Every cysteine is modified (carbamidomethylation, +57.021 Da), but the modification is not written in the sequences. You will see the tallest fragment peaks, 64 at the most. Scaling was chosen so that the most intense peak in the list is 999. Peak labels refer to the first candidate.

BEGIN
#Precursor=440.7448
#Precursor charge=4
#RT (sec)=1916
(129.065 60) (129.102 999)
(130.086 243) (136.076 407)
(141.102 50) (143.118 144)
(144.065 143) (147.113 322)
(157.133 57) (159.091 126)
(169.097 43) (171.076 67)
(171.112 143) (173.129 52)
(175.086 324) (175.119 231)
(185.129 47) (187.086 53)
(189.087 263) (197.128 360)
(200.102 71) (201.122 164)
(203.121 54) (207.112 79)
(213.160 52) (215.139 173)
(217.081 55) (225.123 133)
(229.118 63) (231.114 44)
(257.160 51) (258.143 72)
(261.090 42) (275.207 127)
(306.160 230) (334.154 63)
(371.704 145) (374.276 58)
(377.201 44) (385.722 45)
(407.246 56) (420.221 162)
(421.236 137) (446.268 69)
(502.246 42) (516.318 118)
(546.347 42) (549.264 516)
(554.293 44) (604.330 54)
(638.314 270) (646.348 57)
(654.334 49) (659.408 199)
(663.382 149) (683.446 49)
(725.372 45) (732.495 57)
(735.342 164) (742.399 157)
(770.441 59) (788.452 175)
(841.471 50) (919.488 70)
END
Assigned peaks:
129.102	y1-H2O
130.086	y1-NH3
147.113	y1
275.207	y2
371.704	b7 2+
374.276	y3
385.722	y7-H2O 2+
421.236	b8 2+
654.334	y12 2+
659.408	y6
725.372	b7-NH3
742.399	b7
770.441	y7-H2O
788.452	y7
841.471	b8
919.488	y8
Proposed peptides:
1. KRPASMAVMEGDLVKK (confidence 99%)
Elemental formula: C75H134N22O22S2
Precursor error: +0.9 ppm
Share of listed intensity explained: 33%
Backbone bonds with an ion: 8 of 15
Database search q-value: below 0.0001
Protein match: Rho GTPase-activating protein 17 (ARHGAP17, Q68EM7)
Location: 480-495
Stretches of unproven order: K1-A4, S5-A7, G11-L13

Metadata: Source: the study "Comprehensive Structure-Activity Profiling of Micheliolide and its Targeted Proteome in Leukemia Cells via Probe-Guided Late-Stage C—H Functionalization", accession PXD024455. organism=Homo sapiens. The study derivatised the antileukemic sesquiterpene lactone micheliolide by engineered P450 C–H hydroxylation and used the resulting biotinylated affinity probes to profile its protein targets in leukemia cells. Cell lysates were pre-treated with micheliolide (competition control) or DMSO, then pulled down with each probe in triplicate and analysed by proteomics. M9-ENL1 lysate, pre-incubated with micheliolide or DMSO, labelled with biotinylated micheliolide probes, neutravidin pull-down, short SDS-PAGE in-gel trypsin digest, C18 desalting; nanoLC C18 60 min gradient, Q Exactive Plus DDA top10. Recorded for this sample: strain: M9-ENL1; material: cell lysate; extract: neutravidin pull-down with biotinylated micheliolide probe. Proteins were subjected to digestion with trypsin. Mass spectrometer Q Exactive Plus, fragmentation HCD.